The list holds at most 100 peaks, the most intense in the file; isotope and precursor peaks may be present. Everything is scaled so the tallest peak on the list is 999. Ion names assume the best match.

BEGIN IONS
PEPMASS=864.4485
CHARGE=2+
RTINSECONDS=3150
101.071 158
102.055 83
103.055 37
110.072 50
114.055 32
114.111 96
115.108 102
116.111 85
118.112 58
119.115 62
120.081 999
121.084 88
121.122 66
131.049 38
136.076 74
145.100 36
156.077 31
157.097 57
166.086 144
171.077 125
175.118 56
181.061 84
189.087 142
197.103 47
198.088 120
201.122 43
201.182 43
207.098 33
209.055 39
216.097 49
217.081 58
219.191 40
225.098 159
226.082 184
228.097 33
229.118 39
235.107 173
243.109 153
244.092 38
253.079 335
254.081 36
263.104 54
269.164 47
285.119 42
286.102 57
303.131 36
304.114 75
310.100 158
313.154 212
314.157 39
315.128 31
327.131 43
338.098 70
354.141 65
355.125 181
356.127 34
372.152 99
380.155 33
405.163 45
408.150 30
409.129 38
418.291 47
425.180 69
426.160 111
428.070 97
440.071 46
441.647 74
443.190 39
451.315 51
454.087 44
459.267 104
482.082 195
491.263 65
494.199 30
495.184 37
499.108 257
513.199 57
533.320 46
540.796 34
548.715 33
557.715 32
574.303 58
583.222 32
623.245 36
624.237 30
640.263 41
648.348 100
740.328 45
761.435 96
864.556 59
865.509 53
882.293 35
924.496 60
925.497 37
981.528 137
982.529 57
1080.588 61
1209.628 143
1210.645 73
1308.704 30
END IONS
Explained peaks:
- 207.098: y2
- 418.291: b1
- 533.320: b2
- 648.348: b3
- 761.435: b4
- 924.496: b5
- 981.528: b6
- 1080.588: b7
- 1209.628: b8
- 1308.704: b9
- 102.055: y1-H2O
- 189.087: y2-H2O
- 303.131: y4-H2O
- 136.076: Y immonium
- 114.111: reporter
- 115.108: reporter
- 116.111: reporter
- 118.112: reporter
- 119.115: reporter
- 121.122: reporter
- 925.497: b5 iso1
- 982.529: b6 iso1
Sequences that fit:
1. [+304.2054]-LDDIYGVEVVGGST: 0.99
Modified residues: an iTRAQ 8-plex tag on the N-terminus; Precursor mass error: -6.2 ppm; Intensity explained: 20%; Bond coverage: 10 of 13; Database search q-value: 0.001; Protein: Heat shock protein (C7M84_002199, A0A3R7MCL9); Precursor neutral mass: 1726.882 Da; Specificity: one end was not made by the enzyme; Residues whose order the peaks leave open: V10-G12, S13-T14

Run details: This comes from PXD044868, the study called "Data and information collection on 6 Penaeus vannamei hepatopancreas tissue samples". Material from Penaeus vannamei was analysed. Recorded for this sample: material: hepatopancreas; treatment: white spot syndrome virus infection; time: 12 h post infection. Peptides were generated by digestion with trypsin. The measurements were made on Q Exactive HF.